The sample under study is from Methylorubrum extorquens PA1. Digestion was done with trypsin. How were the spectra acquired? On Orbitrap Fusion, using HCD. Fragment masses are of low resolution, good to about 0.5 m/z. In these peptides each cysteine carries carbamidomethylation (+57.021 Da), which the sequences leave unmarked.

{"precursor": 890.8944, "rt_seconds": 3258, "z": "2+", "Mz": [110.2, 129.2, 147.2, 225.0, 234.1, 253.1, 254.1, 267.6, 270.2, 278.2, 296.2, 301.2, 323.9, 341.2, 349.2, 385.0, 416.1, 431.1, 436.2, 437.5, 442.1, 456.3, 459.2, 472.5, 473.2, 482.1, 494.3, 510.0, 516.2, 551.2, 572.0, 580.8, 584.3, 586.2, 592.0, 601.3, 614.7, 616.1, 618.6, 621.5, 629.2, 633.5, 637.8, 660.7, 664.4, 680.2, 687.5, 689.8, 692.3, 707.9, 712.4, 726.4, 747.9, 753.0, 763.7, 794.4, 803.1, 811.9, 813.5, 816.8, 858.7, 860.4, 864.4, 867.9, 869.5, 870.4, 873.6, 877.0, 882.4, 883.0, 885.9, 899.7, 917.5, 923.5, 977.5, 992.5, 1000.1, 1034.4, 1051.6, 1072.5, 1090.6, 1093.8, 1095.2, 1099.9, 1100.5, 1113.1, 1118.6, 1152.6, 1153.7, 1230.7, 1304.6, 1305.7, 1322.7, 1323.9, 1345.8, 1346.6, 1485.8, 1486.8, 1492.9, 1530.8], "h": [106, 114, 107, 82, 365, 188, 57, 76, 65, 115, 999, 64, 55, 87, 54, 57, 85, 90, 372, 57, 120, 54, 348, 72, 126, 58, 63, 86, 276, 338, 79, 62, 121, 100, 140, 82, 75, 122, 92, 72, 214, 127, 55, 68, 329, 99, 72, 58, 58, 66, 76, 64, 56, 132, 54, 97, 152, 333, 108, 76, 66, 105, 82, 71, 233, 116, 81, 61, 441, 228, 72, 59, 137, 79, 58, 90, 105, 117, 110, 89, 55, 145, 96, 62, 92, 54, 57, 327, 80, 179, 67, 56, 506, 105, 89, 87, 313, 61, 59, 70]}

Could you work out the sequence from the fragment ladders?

The precursor, m/z 890.8944 with charge state 2+, has neutral mass 1779.774 Da.

Reading the y ions from the C-terminus, with water plus a proton (19.018) as the start:
y1 147.2: +128.2 = K/Q
y2 234.1: +86.9 = S
y3 349.2: +115.1 = D
y4 436.2: +87.0 = S
y5 551.2: +115.0 = D
y6 664.4: +113.2 = L/I
y8 923.5: +259.1 = perhaps C(+57.02) + V, or K/Q + M (order unknown)
y9 1051.6: +128.1 = K/Q
y10 1152.6: +101.0 = T
y12 1322.7: +170.1 = perhaps A + V, or G + L/I (order unknown)
y13 1485.8: +163.1 = Y
How far from the last y ion to MH+? 295.0 = an unresolved gap

Here is the b series, read from the N-terminus and starting from a proton (1.007):
b? 296.2: +295.2 = an unresolved gap
b? 459.2: +163.0 = Y
b? 516.2: +57.0 = G
b? 629.2: +113.0 = L/I
b? 1230.7: +601.5 = an unresolved gap
b? 1345.8: +115.1 = D

From these steps alone: <gap 295.2>YGLT(K/Q)<gap 259.1>LDSDS(K/Q). I and L are not distinguished.

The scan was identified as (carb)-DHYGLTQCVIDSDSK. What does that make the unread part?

295.2 = (carb)-DH (calculated 295.092)
259.1 = C(cam)V (calculated 259.099)
The whole peptide comes to 1779.773 Da, against 1779.774 measured.

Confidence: 85%
Peaks accounted for:
H immonium 110.2
y1 147.2
y2 234.1
b2-H2O 278.2
b2 296.2
y3 349.2
a3 431.1
y4 436.2
b3-NH3 442.1
b3 459.2
b8^2 510.0
b4 516.2
y5 551.2
a5 601.3
b5 629.2
y11^2 633.5
y6 664.4
b6-H2O 712.4
y14-H2O^2 803.1
y14^2 811.9
y8 923.5
y9-NH3 1034.4
y9 1051.6
b9-NH3 1100.5
y10 1152.6
y10+i 1153.7
b10 1230.7
y12-H2O 1304.6
y12 1322.7
y12+i 1323.9
b11 1345.8
b11+i 1346.6
y13 1485.8
y13+i 1486.8